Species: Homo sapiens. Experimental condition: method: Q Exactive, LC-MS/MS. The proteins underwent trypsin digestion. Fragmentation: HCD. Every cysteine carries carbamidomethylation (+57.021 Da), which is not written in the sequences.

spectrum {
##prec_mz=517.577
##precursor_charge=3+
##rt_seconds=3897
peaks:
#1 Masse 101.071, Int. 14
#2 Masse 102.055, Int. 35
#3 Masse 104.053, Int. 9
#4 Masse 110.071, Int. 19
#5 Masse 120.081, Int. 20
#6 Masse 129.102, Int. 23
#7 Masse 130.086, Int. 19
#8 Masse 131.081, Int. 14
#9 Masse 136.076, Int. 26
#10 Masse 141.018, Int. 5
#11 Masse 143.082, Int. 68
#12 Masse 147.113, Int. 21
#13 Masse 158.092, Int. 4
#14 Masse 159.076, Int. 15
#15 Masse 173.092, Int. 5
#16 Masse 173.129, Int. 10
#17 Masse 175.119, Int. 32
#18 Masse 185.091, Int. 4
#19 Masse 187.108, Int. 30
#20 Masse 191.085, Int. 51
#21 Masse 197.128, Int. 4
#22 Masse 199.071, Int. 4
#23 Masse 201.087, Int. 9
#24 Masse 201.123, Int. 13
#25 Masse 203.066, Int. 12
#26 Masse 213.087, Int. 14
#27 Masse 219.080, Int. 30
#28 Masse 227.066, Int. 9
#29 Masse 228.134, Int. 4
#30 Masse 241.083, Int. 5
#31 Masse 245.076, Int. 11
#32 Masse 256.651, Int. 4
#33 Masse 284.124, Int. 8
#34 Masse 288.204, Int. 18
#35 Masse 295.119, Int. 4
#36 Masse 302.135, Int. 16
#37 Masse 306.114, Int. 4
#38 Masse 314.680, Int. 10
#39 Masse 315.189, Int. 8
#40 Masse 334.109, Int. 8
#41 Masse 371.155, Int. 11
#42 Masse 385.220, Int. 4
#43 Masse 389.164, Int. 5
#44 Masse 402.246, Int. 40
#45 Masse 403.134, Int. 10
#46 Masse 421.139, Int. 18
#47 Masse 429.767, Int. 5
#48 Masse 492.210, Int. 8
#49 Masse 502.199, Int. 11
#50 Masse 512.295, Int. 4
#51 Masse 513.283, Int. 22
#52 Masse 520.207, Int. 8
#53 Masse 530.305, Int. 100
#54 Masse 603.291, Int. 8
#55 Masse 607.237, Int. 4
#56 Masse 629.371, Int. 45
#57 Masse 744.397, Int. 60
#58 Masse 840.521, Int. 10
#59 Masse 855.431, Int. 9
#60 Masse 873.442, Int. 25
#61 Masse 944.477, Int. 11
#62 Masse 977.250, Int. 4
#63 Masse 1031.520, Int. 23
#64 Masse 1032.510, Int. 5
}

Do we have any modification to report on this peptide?
No.

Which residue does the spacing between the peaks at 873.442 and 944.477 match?
Gap of 71.035 observed, consistent with residue mass 71.037 for alanine (A).

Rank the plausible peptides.
* SMSDVSAEDVQNLR (secure, 99%)

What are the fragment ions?
530.305 y4, 744.397 y6, 191.085 a2, 629.371 y5, 402.246 y3, 102.055 imm E, 175.119 y1, 187.108 internal VS, 219.080 b2, 873.442 y7, 1031.520 y9, 513.283 y4-NH3, 288.204 y2, 421.139 b4, 302.135 internal SDV, 159.076 internal SA, 101.071 imm Q, 131.081 internal SA-CO, 203.066 internal SD, 502.199 b5-H2O, 245.076 internal ED, 944.477 y8, 403.134 b4-H2O, 227.066 internal ED-H2O, 855.431 y7-H2O, 104.053 imm M, 201.087 internal AE, 492.210 a5, 315.189 y5++, 284.124 internal SDV-H2O, 520.207 b5, 334.109 internal MSD, 173.092 internal AE-CO, 389.164 internal SDVS, 228.134 internal VQ, 512.295 y4-H2O, 158.092 y1-NH3, 607.237 b6, 385.220 y3-NH3, 306.114 b3

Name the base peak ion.
m/z 530.305, ion y4, the last 4 residues (QNLR), charge 1+.

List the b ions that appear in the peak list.
b2, b3, b4, b5 and b6.